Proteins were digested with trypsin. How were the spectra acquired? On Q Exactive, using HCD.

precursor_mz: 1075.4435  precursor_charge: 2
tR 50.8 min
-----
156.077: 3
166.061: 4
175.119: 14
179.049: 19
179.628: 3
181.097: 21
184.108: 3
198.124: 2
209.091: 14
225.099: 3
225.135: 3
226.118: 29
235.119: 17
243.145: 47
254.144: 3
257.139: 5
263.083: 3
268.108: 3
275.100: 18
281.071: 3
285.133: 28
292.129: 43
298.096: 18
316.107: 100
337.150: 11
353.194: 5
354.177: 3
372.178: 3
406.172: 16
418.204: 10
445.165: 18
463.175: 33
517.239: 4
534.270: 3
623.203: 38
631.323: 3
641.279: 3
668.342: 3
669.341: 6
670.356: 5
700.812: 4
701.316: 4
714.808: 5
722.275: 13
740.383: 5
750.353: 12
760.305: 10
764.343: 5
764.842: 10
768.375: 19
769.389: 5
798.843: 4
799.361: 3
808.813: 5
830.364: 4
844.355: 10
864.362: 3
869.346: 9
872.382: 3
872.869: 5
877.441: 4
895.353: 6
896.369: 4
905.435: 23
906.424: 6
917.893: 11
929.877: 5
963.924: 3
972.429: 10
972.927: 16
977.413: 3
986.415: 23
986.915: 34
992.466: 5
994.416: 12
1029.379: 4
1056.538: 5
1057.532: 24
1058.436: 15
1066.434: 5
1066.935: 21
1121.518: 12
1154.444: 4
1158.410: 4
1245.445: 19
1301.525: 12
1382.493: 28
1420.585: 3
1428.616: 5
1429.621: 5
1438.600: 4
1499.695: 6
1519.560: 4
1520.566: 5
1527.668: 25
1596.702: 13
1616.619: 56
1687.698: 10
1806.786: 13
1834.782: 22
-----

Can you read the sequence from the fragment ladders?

The precursor at m/z 1075.4435, charge 2+, has a neutral mass of 2148.872 Da.

y series, reading in from the C-terminus, initial value water plus a proton (19.018):
y1 179.049: +160.031 = C(+57.02)
y2 316.107: +137.058 = H
y3 463.175: +147.068 = F
y4 623.203: +160.028 = C(+57.02)
y5 722.275: +99.072 = V
y6 869.346: +147.071 = F
y7 1029.379: +160.033 = C(+57.02)
y8 1158.410: +129.031 = E
y9 1245.445: +87.035 = S
y10 1382.493: +137.048 = H
y11 1519.560: +137.067 = H
y12 1616.619: +97.059 = P
Final y -> MH+: 533.26 = unidentified residues

b series | from N-terminus | start H+ (1.007):
b2 292.129: +291.122 = tentatively Q + Y, order unknown
b3 406.172: +114.043 = N
b4 534.270: +128.098 = K
b5 631.323: +97.053 = P
b6 768.375: +137.052 = H
b7 905.435: +137.060 = H
b8 992.466: +87.031 = S
b9 1121.518: +129.052 = E
b11 1428.616: +307.098 = tentatively C(+57.02) + F, order unknown
b12 1527.668: +99.052 = V
b13 1687.698: +160.030 = C(+57.02)
b14 1834.782: +147.084 = F
(MH+ - H2O) less the final b ion: 297.09 = tentatively C(+57.02) + H, order unknown

The steps fix [291.122]NKPHHSEC[Carbamidomethyl]FVC[Carbamidomethyl]FHC[Carbamidomethyl], where a mass stands for residues that they leave open.

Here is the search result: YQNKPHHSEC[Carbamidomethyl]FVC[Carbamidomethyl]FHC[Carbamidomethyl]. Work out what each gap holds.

291.122 = YQ (calculated 291.122)
The whole peptide comes to 2148.872 Da, against 2148.872 measured.

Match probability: 99%
Fragment annotation: y2 = 316.107, y12 = 1616.619, internal NK = 243.145, b2 = 292.129, y4 = 623.203, b15²⁺ iso1 = 986.915, y3 = 463.175, internal FH = 285.133, y10 = 1382.493, b12 = 1527.668, b7 = 905.435, b15²⁺ = 986.415, b14 = 1834.782, parent-NH3²⁺ = 1066.935, y9 = 1245.445, b6 = 768.375, y1 = 179.049, y3-H2O = 445.165, y2-H2O = 298.096, b2-NH3 = 275.100, internal PH = 235.119, b3 = 406.172, y5 = 722.275, a14 = 1806.786, b9 = 1121.518, b14²⁺ = 917.893, b13²⁺ = 844.355, b13 = 1687.698, y6 = 869.346, y13²⁺ = 872.869, y11 iso1 = 1520.566, b11 iso1 = 1429.621, b11 = 1428.616, parent-H2O²⁺ = 1066.434, b11²⁺ = 714.808, y12²⁺ = 808.813, internal FH-CO = 257.139, b12²⁺ = 764.343, y14²⁺ = 929.877, a6 = 740.383, b8 = 992.466, y7 = 1029.379, y11 = 1519.560, a7 = 877.441, y8 = 1158.410, b4-NH3 = 517.239, b4 = 534.270, b15-H2O²⁺ = 977.413, internal HS = 225.099, internal PHH = 372.178, b10²⁺ = 641.279, b5 = 631.323, y13-NH3²⁺ = 864.362